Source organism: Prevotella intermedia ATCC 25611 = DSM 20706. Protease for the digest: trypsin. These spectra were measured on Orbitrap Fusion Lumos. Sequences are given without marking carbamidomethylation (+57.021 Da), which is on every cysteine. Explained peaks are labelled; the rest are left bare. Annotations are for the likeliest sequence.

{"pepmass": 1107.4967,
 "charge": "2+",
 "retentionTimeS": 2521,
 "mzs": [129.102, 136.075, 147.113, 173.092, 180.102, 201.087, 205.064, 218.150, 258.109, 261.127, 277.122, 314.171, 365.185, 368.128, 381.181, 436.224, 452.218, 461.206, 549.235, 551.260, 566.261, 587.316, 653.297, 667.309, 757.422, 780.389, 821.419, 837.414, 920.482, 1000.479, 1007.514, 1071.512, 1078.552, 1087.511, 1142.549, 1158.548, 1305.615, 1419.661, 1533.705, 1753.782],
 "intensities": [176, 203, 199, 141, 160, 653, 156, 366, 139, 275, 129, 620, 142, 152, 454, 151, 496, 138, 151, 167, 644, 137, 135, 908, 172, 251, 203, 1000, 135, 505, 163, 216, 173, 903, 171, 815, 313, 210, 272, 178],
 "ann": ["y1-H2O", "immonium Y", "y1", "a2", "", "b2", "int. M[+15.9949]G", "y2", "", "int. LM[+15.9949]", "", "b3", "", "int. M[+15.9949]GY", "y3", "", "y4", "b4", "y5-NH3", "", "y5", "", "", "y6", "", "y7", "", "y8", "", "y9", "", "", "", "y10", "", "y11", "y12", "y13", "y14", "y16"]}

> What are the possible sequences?
AELM[+15.9949]GYNNFASYGLTNAM[+31.9898]AK, 90%

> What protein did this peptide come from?
M3 family peptidase (D2S45_04730, A0A424Z924), residues 305 to 324; the same sequence is also encoded elsewhere (other genes: 13).

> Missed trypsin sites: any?
Zero missed sites.

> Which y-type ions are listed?
y1, y2, y3, y4, y5, y6, y7, y8, y9, y10, y11, y12, y13, y14 and y16.